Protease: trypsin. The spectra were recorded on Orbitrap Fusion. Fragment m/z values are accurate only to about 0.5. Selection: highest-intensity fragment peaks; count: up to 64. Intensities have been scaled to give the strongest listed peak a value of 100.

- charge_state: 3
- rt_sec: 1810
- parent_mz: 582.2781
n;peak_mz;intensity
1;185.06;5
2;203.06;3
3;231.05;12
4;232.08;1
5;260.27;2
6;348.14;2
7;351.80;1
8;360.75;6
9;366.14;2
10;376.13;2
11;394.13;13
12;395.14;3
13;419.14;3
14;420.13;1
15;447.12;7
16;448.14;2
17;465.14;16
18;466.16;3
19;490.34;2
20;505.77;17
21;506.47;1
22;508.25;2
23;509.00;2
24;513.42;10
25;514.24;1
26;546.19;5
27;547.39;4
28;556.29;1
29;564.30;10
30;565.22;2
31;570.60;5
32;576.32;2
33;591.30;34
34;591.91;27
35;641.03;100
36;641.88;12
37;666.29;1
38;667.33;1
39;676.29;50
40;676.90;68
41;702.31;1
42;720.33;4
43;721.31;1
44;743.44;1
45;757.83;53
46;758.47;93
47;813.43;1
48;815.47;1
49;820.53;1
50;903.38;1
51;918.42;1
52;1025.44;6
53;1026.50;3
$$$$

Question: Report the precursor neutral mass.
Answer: 1743.812 Da; that is (m/z − 1.00728) times 3.

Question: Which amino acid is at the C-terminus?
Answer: K, lysine.

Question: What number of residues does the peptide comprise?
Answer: Number of residues: 14.

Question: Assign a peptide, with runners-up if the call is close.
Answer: DDYAVRPDFYNELK (confidence 99%)

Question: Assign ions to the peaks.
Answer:
y8: 1025.44
y8^2: 513.42
y9^2: 591.30
y10^2: 641.03
y11^2: 676.29
y12^2: 757.83
y12^3: 505.77
b2: 231.05
b3: 394.13
b4: 465.14
b5: 564.30
b6: 720.33
b6^2: 360.75
b3-H2O: 376.13
b4-H2O: 447.12
b5-H2O: 546.19
a2: 203.06
p-H2O^3: 576.32
b3 iso1: 395.14
b4-H2O iso1: 448.14
b4 iso1: 466.16
b5 iso1: 565.22
b6 iso1: 721.31
y8 iso1: 1026.50